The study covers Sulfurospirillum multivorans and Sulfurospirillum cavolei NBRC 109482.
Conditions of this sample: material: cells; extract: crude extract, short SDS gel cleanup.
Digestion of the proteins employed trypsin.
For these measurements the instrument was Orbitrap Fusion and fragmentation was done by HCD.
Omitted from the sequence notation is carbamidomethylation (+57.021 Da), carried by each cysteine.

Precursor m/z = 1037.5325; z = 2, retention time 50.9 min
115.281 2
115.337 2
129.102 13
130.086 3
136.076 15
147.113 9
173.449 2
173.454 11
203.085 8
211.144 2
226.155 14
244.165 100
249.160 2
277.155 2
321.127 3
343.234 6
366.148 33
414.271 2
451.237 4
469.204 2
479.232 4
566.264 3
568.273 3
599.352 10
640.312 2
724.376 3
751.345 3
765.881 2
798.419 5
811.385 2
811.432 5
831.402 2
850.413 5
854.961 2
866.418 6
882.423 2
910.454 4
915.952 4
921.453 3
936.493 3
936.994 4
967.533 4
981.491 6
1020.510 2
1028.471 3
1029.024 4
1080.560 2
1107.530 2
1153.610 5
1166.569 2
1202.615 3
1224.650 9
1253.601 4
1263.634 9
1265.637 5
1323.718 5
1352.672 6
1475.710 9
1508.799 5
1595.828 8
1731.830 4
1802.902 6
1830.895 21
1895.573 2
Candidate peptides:
#1 MAYISGQVAWRPDGQAVPK (99%)
Mods: none
Calculated mass: 2073.0466 Da
Share of listed intensity explained: 83%
From protein: Endoribonuclease L-PSP (SMUL_1282, A0AA86DXY3)
Position in protein: 32-50
Organism: Sulfurospirillum multivorans
Residues the ladder does not order: M1-A2, G6-Q7, P12-D13, G14-Q15
Marked peaks:
115.281 2 ?
115.337 2 ?
129.102 13 y1-H2O
130.086 3 y1-NH3
136.076 15 Y immonium
147.113 9 y1
173.449 2 ?
173.454 11 ?
203.085 8 b2
211.144 2 ?
226.155 14 y2-H2O
244.165 100 y2
249.160 2 int(YI-CO)
277.155 2 int(YI)
321.127 3 ?
343.234 6 y3
366.148 33 b3
414.271 2 y4
451.237 4 a4
469.204 2 int(PDGQA)
479.232 4 b4
566.264 3 b5
568.273 3 int(PDGQAV)
599.352 10 y6
640.312 2 ?
724.376 3 ?
751.345 3 b7
765.881 2 ?
798.419 5 y15²⁺
811.385 2 ?
811.432 5 y8
831.402 2 ?
850.413 5 b8
854.961 2 y16²⁺
866.418 6 b16²⁺
882.423 2 ?
910.454 4 ?
915.952 4 b17²⁺
921.453 3 b9
936.493 3 y17²⁺
936.994 4 y17²⁺ isotope
967.533 4 y9
981.491 6 ?
1020.510 2 ?
1028.471 3 ?
1029.024 4 precursor-NH3²⁺
1080.560 2 ?
1107.530 2 b10
1153.610 5 y10
1166.569 2 ?
1202.615 3 ?
1224.650 9 y11
1253.601 4 ?
1263.634 9 b11
1265.637 5 ?
1323.718 5 y12
1352.672 6 ?
1475.710 9 b13
1508.799 5 y14
1595.828 8 y15
1731.830 4 b16
1802.902 6 a17
1830.895 21 b17
1895.573 2 ?